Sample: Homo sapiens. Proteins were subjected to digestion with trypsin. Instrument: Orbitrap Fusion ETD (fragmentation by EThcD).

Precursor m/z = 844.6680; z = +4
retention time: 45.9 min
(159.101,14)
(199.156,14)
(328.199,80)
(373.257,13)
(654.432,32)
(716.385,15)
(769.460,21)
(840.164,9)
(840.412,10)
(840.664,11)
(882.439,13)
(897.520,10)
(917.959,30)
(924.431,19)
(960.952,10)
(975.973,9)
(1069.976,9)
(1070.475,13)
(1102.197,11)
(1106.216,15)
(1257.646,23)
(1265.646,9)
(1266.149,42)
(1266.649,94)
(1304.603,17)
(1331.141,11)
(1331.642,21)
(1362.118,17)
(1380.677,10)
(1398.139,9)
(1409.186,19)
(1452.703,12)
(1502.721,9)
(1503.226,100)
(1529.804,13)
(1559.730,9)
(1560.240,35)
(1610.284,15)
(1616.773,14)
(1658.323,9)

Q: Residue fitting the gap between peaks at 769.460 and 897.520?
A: The gap amounts to 128.060; the matching residue is glutamine (Q) at residue mass 128.059.

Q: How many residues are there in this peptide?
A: Length: 31 residues.

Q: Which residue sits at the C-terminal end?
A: Residue: arginine (R).

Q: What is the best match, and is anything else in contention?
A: KLNIPADQVELSM(ox)GM(ox)SADFQHAVEVGSTNVR (prob. 0.99)

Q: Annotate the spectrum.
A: 960.952 y18 2+; 159.101 z1; 716.385 z7; 924.431 z17 2+; 1069.976 z20 2+; 1304.603 z24 2+; 1362.118 z25 2+; 1559.730 z29 2+; 373.257 c3; 654.432 c6; 769.460 c7; 897.520 c8; 1529.804 c14; 882.439 c16 2+; 917.959 c17 2+; 1331.141 c24 2+; 1380.677 c25 2+; 1409.186 c26 2+; 1452.703 c27 2+; 1503.226 c28 2+; 1560.240 c29 2+; 840.164 precursor-H2O 4+; 840.412 precursor-NH3 4+; 840.664 precursor-NH3 4+ M+1; 1070.475 z20 2+ M+1; 1331.642 c24 2+ M+1

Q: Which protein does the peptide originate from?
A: Pyridoxal phosphate homeostasis protein (PLPBP, O94903), residues 211 to 241.